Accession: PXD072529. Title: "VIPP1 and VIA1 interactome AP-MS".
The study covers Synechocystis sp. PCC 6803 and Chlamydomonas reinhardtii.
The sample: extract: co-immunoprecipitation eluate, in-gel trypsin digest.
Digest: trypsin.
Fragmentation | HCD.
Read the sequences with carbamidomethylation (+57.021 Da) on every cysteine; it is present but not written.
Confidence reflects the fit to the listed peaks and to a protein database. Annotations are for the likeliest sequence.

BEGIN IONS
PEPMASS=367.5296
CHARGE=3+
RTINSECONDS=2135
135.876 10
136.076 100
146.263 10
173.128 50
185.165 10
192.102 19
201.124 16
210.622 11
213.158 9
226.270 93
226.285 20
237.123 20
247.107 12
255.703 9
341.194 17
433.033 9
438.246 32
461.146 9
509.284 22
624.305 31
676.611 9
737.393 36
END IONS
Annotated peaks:
341.194: y3
438.246: y4
509.284: y5
624.305: y6
737.393: y7
247.107: b2-18
237.123: a2
173.128: TV-28 internal
185.165: VL-28 internal
201.124: TV internal
213.158: VL internal
136.076: Imm-Y
What it could be:
#1 YTVLDAPGHK (99%)
Modifications: none | Theoretical neutral mass: 1099.5662 Da | Matched intensity: 64% | Bond coverage: 5 of 9 | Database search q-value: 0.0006 | Source protein: Tr-type G domain-containing protein (CHLRE_06g284750v5, A0A2K3DPW5) | Protein positions: 223-232 | Taxon: Chlamydomonas reinhardtii | Order not fixed by the main ion series: Y1-V3, G8-K10